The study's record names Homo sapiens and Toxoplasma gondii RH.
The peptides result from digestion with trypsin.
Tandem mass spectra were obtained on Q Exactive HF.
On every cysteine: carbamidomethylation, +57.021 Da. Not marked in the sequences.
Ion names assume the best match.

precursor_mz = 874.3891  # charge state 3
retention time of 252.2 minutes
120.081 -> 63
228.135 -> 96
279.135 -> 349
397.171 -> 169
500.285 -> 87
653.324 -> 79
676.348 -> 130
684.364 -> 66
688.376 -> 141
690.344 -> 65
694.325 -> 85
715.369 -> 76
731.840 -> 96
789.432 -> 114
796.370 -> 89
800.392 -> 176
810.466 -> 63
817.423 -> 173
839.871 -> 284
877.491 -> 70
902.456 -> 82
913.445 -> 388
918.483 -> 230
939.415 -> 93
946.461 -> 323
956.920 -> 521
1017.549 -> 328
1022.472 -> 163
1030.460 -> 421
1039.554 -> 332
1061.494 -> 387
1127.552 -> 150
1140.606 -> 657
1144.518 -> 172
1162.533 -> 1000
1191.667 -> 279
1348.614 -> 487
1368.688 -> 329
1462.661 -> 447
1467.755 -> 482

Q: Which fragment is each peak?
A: {"688.376": "y5", "817.423": "y6 +E", "946.461": "y7 +E", "1061.494": "y8 +D", "1162.533": "y9 +T", "1348.614": "y10 +W", "1462.661": "y11 +N", "731.840": "y11 2+", "839.871": "y13 2+ +SE", "956.920": "y15 2+ +SF", "1030.460": "b9", "800.392": "y6-NH3", "1144.518": "y9-H2O", "397.171": "b4-H2O", "120.081": "Imm-F"}

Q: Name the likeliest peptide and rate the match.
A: EGLDFFSFSENWTDEEREQQK, probability 99%

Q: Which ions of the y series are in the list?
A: y5, y6, y7, y8, y9, y10, y11, y13 and y15.

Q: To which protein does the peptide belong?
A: peptidylprolyl isomerase (BN1205_032190, A0A0F7UVG4, Toxoplasma gondii), residues 193 to 213 (not unique: other genes encoding it, 1).

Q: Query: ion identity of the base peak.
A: The annotation at m/z 1162.533 is y9, which stands for the last 9 residues (TDEEREQQK), charge 1+.

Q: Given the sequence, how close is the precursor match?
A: The theoretical m/z is 874.3857, which gives an error of +3.8 ppm.